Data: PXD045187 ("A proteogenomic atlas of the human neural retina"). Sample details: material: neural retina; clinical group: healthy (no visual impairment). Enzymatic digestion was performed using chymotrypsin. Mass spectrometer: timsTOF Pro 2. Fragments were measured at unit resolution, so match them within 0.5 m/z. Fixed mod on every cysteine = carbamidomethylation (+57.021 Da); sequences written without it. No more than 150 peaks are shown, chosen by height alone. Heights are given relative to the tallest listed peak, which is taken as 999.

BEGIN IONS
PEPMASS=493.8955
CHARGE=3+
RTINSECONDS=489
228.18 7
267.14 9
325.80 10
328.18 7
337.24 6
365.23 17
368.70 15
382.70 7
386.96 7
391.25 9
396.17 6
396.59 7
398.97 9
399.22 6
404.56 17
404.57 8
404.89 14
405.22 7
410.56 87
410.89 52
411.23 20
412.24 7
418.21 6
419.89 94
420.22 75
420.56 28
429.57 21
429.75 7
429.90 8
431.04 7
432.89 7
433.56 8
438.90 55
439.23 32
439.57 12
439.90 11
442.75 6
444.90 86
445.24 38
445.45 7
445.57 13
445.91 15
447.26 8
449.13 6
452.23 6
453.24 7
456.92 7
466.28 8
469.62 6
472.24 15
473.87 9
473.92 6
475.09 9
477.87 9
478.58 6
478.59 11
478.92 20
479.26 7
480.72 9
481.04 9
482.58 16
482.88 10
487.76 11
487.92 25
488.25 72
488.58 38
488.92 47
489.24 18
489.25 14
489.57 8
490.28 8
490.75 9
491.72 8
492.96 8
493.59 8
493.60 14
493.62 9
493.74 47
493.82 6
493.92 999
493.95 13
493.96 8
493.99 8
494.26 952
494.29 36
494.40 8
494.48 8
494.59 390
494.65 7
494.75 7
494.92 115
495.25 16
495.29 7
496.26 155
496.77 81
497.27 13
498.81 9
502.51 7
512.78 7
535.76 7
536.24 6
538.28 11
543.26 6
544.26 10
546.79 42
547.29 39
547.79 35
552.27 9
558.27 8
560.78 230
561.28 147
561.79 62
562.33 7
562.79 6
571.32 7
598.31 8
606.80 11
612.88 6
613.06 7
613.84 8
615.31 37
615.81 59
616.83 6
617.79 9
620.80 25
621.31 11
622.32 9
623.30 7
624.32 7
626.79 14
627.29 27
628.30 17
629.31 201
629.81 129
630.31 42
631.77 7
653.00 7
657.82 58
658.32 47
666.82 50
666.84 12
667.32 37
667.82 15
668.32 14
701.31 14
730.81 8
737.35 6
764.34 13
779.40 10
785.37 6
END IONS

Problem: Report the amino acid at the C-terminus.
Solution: Residue: phenylalanine (F).

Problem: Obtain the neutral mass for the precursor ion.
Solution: 1478.665 Da [(m/z − 1.00728) × 3].

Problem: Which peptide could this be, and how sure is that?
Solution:
* ARHEERPDEHGF, near certain

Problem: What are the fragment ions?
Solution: 419.89 (b10+++), 488.92 (y4), 496.26 (b8++), 560.78 (b9++), 629.31 (b10++), 657.82 (b11++)

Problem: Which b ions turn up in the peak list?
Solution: b8, b9, b10 and b11.